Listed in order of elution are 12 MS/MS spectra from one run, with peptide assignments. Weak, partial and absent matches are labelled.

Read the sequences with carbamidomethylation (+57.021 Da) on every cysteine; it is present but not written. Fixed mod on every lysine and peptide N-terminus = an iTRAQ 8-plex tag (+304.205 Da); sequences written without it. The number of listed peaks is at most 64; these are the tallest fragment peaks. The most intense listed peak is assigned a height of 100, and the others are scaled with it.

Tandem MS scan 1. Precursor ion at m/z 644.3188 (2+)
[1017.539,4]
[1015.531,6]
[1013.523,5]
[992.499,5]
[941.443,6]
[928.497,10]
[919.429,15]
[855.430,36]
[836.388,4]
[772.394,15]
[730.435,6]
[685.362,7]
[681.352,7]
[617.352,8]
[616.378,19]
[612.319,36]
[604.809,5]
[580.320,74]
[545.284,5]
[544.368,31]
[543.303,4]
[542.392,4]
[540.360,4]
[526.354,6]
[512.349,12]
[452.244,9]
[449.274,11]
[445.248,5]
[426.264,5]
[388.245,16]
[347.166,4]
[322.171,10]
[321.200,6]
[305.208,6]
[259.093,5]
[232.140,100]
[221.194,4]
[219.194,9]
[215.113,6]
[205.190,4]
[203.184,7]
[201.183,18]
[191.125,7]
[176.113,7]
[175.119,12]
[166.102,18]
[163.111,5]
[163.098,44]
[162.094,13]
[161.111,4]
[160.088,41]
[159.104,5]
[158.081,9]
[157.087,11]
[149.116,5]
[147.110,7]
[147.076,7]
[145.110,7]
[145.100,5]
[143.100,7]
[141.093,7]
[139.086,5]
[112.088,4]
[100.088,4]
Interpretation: M[Oxidation]SAALM[Oxidation]DGR
Reliability: 0.99
Fragment matches: 112.088: imm(R-NH3), 175.119: y1, 215.113: y2-NH3, 232.140: y2, 347.166: y3, 452.244: b1, 612.319: prec-CH4SO^2, 617.352: b4-CH4SO, 681.352: b4, 685.362: y7-CH4SO, 730.435: b5-CH4SO, 772.394: y8-CH4SO, 836.388: y8, 992.499: b7-CH4SO

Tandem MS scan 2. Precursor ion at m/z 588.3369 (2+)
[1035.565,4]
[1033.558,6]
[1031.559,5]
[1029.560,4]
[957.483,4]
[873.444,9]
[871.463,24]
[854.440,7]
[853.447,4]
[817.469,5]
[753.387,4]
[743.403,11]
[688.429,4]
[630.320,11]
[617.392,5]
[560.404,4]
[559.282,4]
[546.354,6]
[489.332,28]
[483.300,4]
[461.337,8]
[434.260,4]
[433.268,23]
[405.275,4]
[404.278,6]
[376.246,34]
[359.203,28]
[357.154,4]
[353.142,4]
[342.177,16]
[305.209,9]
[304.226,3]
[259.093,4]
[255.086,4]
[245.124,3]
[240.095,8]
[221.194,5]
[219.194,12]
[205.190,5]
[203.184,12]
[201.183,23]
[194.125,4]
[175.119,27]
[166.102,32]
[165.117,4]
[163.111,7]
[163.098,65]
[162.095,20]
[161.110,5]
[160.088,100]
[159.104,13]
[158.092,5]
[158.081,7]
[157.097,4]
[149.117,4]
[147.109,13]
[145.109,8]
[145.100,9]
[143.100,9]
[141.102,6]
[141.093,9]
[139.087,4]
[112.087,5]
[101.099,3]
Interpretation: QIAAEPSR
Reliability: 0.99
Fragment matches: 112.087: imm(R-NH3), 158.092: y1-NH3, 175.119: y1, 245.124: y2-NH3, 342.177: y3-NH3, 359.203: y3, 405.275: a1, 433.268: b1, 546.354: b2, 559.282: y5, 617.392: b3, 630.320: y6, 688.429: b4, 743.403: y7, 817.469: b5

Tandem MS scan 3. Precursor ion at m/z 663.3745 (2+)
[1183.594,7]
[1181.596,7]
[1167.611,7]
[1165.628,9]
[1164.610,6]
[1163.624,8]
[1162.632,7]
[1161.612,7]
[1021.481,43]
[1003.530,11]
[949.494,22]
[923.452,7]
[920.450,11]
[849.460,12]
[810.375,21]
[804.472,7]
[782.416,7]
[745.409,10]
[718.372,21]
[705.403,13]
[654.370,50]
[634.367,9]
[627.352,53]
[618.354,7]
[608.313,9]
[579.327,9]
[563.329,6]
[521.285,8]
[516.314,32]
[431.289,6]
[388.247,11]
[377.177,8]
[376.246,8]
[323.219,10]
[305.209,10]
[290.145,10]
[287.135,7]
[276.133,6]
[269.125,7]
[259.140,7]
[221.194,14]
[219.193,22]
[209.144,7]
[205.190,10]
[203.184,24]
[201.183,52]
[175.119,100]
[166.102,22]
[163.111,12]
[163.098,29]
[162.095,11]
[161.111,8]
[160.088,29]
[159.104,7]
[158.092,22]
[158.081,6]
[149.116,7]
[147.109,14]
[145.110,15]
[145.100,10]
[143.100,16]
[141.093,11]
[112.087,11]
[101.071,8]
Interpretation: TASAQFQIR
Reliability: 0.90
Fragment matches: 101.071: imm(Q), 112.087: imm(R-NH3), 158.092: y1-NH3, 175.119: y1, 269.125: int SAQ-H2O, 287.135: int SAQ, 563.329: y4, 654.370: prec-H2O^2, 745.409: b5-H2O, 849.460: y7

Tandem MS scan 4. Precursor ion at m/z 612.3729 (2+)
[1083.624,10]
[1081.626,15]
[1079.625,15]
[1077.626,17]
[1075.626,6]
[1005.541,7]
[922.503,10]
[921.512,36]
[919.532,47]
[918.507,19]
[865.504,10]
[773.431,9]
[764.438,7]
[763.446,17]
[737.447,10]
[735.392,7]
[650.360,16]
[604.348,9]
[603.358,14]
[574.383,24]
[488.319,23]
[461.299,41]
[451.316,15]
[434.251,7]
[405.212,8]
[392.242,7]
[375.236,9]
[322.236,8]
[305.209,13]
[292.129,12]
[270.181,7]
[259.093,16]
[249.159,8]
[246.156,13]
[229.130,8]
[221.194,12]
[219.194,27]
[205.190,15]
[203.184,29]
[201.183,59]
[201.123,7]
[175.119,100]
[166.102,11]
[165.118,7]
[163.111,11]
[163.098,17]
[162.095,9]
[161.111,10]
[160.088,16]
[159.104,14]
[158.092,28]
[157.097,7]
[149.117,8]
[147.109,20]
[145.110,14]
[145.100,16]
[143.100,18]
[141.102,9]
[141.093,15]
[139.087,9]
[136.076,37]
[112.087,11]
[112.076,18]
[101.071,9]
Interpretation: VGINIFTR
Reliability: 0.80
Fragment matches: 112.087: imm(R-NH3), 158.092: y1-NH3, 175.119: y1, 305.209: cleaved tag, 461.299: b2, 574.383: b3, 603.358: prec-H2O^2, 650.360: y5, 763.446: y6

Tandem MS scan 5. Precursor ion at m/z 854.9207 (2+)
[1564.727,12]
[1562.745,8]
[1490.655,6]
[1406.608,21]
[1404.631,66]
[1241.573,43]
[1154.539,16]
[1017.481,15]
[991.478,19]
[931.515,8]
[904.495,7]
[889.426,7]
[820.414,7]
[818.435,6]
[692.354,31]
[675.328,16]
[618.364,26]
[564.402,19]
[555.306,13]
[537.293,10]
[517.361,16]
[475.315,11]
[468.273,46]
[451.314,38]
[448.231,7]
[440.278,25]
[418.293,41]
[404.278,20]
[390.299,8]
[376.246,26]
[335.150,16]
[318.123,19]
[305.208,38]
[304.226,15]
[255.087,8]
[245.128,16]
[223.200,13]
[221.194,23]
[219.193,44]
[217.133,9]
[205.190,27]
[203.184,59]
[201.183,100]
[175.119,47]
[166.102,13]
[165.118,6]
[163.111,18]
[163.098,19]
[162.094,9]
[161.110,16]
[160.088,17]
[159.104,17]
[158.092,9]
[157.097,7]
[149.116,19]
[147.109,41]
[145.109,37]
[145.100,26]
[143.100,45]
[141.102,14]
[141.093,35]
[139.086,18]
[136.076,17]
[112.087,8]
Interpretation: YSYGNQPFICR
Reliability: 0.99
Fragment matches: 112.087: imm(R-NH3), 136.076: imm(Y), 158.092: y1-NH3, 175.119: y1, 318.123: y2-NH3, 335.150: y2, 440.278: a1, 448.231: y3, 468.273: b1, 537.293: b2-H2O, 555.306: b2, 675.328: y5-NH3, 692.354: y5, 820.414: y6, 889.426: b5, 991.478: y8, 1017.481: b6, 1154.539: y9, 1241.573: y10

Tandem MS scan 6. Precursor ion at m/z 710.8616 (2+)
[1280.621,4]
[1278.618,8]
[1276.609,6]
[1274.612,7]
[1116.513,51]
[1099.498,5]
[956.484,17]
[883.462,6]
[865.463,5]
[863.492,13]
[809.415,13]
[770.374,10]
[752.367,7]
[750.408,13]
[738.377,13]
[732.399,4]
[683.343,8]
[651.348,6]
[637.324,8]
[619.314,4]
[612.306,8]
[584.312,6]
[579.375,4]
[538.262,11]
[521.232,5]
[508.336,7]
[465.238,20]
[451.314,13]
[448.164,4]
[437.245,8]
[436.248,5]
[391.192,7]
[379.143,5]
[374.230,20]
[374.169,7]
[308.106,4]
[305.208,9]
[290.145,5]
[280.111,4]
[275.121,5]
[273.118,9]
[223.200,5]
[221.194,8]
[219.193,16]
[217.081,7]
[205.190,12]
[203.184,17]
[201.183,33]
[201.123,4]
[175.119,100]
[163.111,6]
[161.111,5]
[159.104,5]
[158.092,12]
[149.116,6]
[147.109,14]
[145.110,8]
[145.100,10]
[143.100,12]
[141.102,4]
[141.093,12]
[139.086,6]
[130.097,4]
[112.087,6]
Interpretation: CFASLFTDR
Reliability: 0.99
Fragment matches: 112.087: imm(R-NH3), 158.092: y1-NH3, 175.119: y1, 201.123: int SL, 217.081: int TD, 273.118: y2-NH3, 290.145: y2, 374.169: y3-NH3, 391.192: y3, 437.245: a1, 465.238: b1, 521.232: y4-NH3, 538.262: y4, 584.312: a2, 612.306: b2, 651.348: y5, 683.343: b3, 738.377: y6, 752.367: b4-H2O, 770.374: b4, 809.415: y7, 865.463: b5-H2O, 883.462: b5, 956.484: y8

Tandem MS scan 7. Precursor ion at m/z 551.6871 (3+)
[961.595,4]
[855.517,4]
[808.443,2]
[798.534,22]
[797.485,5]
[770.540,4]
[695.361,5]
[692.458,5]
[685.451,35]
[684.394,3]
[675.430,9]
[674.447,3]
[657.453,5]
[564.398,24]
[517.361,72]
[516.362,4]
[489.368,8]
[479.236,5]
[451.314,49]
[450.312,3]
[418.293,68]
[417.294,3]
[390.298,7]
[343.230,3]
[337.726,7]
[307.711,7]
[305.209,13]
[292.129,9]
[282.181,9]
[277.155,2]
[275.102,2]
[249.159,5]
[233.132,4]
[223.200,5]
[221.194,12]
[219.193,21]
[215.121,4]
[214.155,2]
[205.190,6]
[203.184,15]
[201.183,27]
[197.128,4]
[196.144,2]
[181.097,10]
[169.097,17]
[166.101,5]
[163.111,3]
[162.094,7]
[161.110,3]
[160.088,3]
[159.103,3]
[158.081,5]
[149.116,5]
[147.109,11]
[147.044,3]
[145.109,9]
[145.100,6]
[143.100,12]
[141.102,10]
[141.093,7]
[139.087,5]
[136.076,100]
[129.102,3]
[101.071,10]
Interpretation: LVPALYQLK
Reliability: 0.99
Fragment matches: 101.071: imm(Q), 136.076: imm(Y), 141.102: int PA-CO, 169.097: int PA, 197.128: int VP, 249.159: int LY-CO, 277.155: int LY, 282.181: int PAL, 292.129: int YQ, 305.209: cleaved tag, 390.298: a1, 418.293: b1, 451.314: y1, 489.368: a2, 517.361: b2, 564.398: y2, 657.453: a4, 674.447: y3-H2O, 675.430: y3-NH3, 685.451: b4, 692.458: y3, 770.540: a5, 798.534: b5, 855.517: y4, 961.595: b6

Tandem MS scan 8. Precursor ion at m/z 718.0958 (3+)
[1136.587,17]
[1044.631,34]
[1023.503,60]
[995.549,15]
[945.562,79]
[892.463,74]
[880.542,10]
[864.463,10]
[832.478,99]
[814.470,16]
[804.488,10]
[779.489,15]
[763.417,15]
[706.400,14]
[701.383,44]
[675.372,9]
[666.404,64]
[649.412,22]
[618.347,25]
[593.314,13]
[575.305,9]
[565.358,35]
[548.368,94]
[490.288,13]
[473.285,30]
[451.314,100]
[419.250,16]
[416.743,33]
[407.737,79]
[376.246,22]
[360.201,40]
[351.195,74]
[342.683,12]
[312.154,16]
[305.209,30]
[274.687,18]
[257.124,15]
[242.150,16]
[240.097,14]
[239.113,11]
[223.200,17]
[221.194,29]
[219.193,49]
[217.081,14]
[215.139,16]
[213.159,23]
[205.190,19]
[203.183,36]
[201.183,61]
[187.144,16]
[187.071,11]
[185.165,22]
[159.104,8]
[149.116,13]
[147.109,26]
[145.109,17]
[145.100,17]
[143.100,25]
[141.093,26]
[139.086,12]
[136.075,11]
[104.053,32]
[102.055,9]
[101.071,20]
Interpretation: ANQTIIVLDTLTNK
Reliability: 0.99
Fragment matches: 101.071: imm(Q), 305.209: cleaved tag, 376.246: b1, 451.314: y1, 490.288: b2, 565.358: y2, 618.347: b3, 666.404: y3, 701.383: b4-H2O, 779.489: y4, 804.488: a5, 814.470: b5-H2O, 832.478: b5, 880.542: y5, 945.562: b6, 1044.631: b7

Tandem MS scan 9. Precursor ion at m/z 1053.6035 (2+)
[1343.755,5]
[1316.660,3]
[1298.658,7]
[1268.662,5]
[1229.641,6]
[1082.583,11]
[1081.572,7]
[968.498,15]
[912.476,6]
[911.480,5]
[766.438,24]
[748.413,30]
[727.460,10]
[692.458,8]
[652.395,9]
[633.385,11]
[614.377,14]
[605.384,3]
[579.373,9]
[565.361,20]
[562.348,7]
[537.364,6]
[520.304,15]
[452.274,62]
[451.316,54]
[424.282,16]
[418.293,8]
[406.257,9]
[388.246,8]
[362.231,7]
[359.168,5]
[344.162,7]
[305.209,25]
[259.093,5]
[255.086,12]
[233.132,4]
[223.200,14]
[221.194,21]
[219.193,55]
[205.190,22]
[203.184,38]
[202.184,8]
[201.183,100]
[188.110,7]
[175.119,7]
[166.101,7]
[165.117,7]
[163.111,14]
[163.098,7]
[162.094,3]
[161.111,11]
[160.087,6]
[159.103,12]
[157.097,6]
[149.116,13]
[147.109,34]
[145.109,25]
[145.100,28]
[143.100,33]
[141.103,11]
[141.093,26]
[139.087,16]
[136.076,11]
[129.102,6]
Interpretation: TNLDYGIFSVIQK
Reliability: 0.99
Fragment matches: 136.076: imm(Y), 305.209: cleaved tag, 406.257: b1, 451.316: y1, 520.304: b2, 562.348: y2-NH3, 579.373: y2, 605.384: a3, 633.385: b3, 692.458: y3, 748.413: b4, 911.480: b5, 968.498: b6, 1081.572: b7, 1298.658: b9-NH3

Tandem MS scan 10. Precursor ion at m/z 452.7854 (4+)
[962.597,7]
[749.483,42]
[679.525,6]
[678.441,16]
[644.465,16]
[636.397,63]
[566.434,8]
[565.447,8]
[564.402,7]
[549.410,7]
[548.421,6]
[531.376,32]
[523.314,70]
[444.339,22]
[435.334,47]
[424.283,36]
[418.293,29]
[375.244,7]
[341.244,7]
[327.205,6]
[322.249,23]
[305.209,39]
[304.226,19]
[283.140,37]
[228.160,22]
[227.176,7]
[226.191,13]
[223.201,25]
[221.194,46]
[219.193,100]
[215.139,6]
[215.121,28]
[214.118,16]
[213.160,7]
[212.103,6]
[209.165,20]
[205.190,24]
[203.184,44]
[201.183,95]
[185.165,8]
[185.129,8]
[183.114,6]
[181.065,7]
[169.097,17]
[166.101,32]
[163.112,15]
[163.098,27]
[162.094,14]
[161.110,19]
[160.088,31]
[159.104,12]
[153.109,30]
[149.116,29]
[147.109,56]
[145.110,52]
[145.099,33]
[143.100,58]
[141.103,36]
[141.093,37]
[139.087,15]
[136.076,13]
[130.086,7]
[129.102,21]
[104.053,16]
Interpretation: FALLVNPANIK
Reliability: 0.99
Fragment matches: 305.209: cleaved tag, 375.244: y4^2, 424.283: a1, 523.314: b2, 564.402: y2, 636.397: b3, 678.441: y3, 749.483: b4, 962.597: b6

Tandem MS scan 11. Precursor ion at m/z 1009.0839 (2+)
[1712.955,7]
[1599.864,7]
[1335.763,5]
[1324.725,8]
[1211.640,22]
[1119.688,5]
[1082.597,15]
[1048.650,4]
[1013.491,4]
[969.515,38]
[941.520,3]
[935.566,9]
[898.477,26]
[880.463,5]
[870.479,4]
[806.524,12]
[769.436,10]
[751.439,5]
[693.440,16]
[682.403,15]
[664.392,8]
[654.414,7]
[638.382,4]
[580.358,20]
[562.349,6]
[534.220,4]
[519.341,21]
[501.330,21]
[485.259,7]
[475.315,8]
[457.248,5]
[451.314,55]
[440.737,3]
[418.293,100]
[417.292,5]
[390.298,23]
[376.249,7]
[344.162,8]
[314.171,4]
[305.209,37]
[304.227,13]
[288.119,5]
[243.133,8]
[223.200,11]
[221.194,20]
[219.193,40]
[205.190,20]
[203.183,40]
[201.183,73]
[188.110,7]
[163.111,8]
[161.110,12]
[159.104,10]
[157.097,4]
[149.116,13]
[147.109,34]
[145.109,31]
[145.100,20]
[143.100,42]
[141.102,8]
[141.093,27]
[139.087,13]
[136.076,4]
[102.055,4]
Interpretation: ITYSEAIELLEK
Reliability: 0.99
Fragment matches: 102.055: imm(E), 136.076: imm(Y), 243.133: int IE, 288.119: int SEA, 305.209: cleaved tag, 314.171: int EAI, 390.298: a1, 418.293: b1, 451.314: y1, 485.259: int ELLE, 501.330: b2-H2O, 519.341: b2, 562.349: y2-H2O, 580.358: y2, 654.414: a3, 664.392: b3-H2O, 682.403: b3, 693.440: y3, 769.436: b4, 806.524: y4, 870.479: a5, 880.463: b5-H2O, 898.477: b5, 935.566: y5, 941.520: a6, 969.515: b6, 1048.650: y6, 1082.597: b7, 1119.688: y7, 1211.640: b8, 1324.725: b9, 1335.763: y9, 1599.864: y11

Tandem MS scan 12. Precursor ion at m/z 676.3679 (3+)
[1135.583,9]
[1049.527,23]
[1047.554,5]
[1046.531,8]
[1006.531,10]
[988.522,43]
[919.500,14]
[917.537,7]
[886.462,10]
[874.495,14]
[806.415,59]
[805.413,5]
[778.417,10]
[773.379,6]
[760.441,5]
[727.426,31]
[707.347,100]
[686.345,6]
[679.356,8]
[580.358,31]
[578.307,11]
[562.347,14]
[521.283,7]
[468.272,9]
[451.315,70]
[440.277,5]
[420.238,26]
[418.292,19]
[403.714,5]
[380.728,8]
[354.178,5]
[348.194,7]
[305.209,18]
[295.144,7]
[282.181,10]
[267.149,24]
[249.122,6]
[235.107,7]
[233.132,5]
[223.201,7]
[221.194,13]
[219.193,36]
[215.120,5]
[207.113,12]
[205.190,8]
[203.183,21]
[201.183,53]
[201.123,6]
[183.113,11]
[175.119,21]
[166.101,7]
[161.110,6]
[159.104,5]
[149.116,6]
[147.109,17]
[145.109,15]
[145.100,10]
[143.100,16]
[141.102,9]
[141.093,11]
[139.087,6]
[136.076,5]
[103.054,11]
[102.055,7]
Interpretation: DTGEVLSFFFEK
Reliability: 0.99
Fragment matches: 102.055: imm(E), 183.113: int LS-H2O, 201.123: int LS, 207.113: int SF-CO, 235.107: int SF, 267.149: int FF-CO, 295.144: int FF, 305.209: cleaved tag, 420.238: b1, 451.315: y1, 521.283: b2, 562.347: y2-H2O, 578.307: b3, 580.358: y2, 679.356: a4, 707.347: b4, 727.426: y3, 778.417: a5, 806.415: b5, 874.495: y4, 919.500: b6, 988.522: b7-H2O, 1006.531: b7, 1135.583: b8-H2O

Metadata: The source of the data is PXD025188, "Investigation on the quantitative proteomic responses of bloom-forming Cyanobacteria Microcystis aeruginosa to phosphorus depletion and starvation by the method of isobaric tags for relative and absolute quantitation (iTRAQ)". The sample material stems from Microcystis aeruginosa. Cells ground in liquid nitrogen, TCA/acetone precipitation, SDT lysis, FASP trypsin digestion, 8-plex iTRAQ labelling, pooled, SCX fractionation into 15 fractions, C18 nanoLC-MS/MS (60 min) on Q Exactive, positive mode, top-10 HCD. Experimental condition: strain: FACHB-905; material: cells; medium: BG-11 with varied phosphorus; time: 7 days; mixed conditions: phosphorus 5.4 mg/L (2 replicates), 0.054 mg/L (3 replicates), 0 mg/L (3 replicates); fraction: SCX fraction 5. The peptides result from digestion with trypsin. Fragmentation: HCD; instrument: Q Exactive HF.